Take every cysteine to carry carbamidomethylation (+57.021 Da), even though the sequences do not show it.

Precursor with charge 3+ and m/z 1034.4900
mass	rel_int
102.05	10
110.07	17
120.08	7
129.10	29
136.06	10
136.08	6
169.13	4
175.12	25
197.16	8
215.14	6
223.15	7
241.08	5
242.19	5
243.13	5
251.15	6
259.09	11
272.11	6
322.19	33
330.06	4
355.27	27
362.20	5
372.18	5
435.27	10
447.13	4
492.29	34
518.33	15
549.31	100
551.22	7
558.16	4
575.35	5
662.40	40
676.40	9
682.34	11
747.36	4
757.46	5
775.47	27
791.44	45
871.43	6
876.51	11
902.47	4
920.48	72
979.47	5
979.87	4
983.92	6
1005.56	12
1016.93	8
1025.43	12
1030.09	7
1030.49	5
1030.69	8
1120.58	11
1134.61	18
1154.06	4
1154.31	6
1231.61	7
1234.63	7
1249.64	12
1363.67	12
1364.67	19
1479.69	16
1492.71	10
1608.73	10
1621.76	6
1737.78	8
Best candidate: KLIYGTVTEDNEEEDDDTLEELGGLFR selected as M+1
Posterior probability: 90%
Modifications: none
Elemental formula: C133H206N32O53
Calculated monoisotopic mass: 3099.4408 Da
Protein: Ribosome biogenesis protein BMS1 homolog (BMS1, Q14692)
Position in protein: 691-717
Observed mass: 3100.448 Da (M+1 peak)
Order not shown by the fragments: K1-L2, T18-L19
Marked peaks:
- E immonium, 102.05
- F immonium, 120.08
- Y immonium, 136.08
- b3-18^2, 169.13
- y1, 175.12
- internal TL, 215.14
- internal EE-18, 241.08
- b2, 242.19
- internal LE, 243.13
- internal EE, 259.09
- y2, 322.19
- b3, 355.27
- internal LEE, 372.18
- y3, 435.27
- internal DDDT, 447.13
- y4, 492.29
- b4, 518.33
- y5, 549.31
- b5, 575.35
- y6, 662.40
- b6, 676.40
- b12^2, 682.34
- b7-18, 757.46
- b7, 775.47
- y7, 791.44
- b8, 876.51
- y8-18, 902.47
- y8, 920.48
- b17^2, 983.92
- b9, 1005.56
- b18-18^2, 1025.43
- b10, 1120.58
- y10, 1134.61
- b11, 1234.63
- y11, 1249.64
- b12, 1363.67
- y12, 1364.67
- y13, 1479.69
- b13, 1492.71
- y14, 1608.73
- b14, 1621.76
- y15, 1737.78

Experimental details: Origin (species): Homo sapiens. Sample details: strain: K562; material: nuclei; treatment: UV crosslinking; dose: 0.4 J/cm2 UVC; extract: serial poly(A) RNA interactome capture; method: nanoLC-MS/MS Q Exactive Plus, data-dependent; fraction: unfractionated. Protease for the digest: trypsin. Ion dissociation was performed by HCD.